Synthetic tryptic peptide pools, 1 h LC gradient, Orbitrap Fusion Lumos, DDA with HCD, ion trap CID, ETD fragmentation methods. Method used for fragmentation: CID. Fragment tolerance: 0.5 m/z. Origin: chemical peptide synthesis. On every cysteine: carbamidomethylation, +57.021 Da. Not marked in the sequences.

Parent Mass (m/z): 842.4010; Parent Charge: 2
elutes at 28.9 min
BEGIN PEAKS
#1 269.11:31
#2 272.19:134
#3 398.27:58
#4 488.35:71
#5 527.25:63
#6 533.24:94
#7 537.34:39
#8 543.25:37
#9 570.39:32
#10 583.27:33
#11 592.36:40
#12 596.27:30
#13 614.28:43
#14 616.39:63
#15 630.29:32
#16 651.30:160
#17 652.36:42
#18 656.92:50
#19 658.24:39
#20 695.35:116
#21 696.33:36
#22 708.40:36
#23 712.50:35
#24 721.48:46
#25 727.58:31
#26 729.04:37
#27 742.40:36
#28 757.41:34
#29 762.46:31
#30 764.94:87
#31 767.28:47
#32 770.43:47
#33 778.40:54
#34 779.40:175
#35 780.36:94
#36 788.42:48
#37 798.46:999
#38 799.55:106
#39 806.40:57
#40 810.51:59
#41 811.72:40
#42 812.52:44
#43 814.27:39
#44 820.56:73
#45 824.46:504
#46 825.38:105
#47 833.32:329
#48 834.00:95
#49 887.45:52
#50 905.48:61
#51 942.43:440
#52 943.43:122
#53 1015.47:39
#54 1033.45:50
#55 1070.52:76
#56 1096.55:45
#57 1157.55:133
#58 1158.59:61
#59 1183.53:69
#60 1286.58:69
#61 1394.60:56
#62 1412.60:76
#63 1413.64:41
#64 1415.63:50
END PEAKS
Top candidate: (+26)-ELEESKYQYSEPR
Certainty: 85%
Not ruled out: something unlisted [15%]
Modifications: an acetaldehyde adduct on the N-terminus
Explained intensity: 46%
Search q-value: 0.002
Residues whose order the peaks leave open: S10-E11, P12-R13
Ions assigned:
- y2, 272.19
- y4, 488.35
- y5, 651.30
- y6, 779.40
- y7, 942.43
- y8, 1070.52
- y9, 1157.55
- y10, 1286.58
- y11, 1415.63
- y11++, 708.40
- y12++, 764.94
- b2, 269.11
- b3, 398.27
- b4, 527.25
- b5, 614.28
- b6, 742.40
- b7, 905.48
- b8, 1033.45
- b11, 1412.60
- b5-H2O, 596.27
- b7-H2O, 887.45
- b8-H2O, 1015.47
- b11-H2O, 1394.60
- precursor-H2O++, 833.32
- y5 13C, 652.36
- y6 13C, 780.36
- y7 13C, 943.43
- y9 13C, 1158.59
- b11 13C, 1413.64